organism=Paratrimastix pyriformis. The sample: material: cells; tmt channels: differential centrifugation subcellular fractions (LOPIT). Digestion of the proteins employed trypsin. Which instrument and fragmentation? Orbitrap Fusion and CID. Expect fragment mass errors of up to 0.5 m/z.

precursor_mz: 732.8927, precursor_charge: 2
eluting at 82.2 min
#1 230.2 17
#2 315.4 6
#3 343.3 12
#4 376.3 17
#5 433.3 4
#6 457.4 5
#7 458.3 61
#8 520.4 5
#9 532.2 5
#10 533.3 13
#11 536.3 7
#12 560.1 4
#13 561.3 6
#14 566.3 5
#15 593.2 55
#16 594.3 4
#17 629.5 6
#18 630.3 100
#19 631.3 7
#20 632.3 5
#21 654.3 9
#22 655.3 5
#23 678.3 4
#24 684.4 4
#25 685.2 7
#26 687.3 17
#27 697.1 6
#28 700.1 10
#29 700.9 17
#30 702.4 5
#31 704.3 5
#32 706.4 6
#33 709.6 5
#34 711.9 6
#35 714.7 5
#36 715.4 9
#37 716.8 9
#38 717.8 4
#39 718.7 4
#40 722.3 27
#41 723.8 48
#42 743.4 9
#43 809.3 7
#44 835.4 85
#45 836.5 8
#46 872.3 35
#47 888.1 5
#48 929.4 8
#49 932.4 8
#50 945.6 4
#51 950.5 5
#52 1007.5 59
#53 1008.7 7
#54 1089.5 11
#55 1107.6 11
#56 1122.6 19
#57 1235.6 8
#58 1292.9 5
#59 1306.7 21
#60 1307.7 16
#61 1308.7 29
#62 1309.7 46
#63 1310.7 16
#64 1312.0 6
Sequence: [TMT6plex]-LN[Deamidated]GDIEGC[Carbamidomethyl]K[TMT6plex]
Estimated confidence: 0.99
Also possible: none
PTMs: a TMT 6/10/11-plex tag on the N-terminus, deamidation on N2, carbamidomethylation on C8 and a TMT 6/10/11-plex tag on K9
Chemical formula: C56[13C]8H107N13[15N]2O21S
Share of listed intensity explained: 61%
Bond coverage: 8 of 8
Organism: Paratrimastix pyriformis
Observed mass: 1463.771 Da
Residues whose order the peaks leave open: none
Explained peaks: b4 (630.3), y5 (835.4), b2 (458.3), y7 (1007.5), y3 (593.2), precursor-18^2+ (723.8), b6 (872.3), y4 (722.3), y8 (1122.6), y1 (376.3), b1 (343.3), b8 (1089.5), a5 (715.4), b5 (743.4), b7 (929.4), y5 isotope (836.5), y7 isotope (1008.7), y2 (536.3), b4 isotope (631.3), a1 (315.4), y6 (950.5), y4-18 (704.3), y3 isotope (594.3)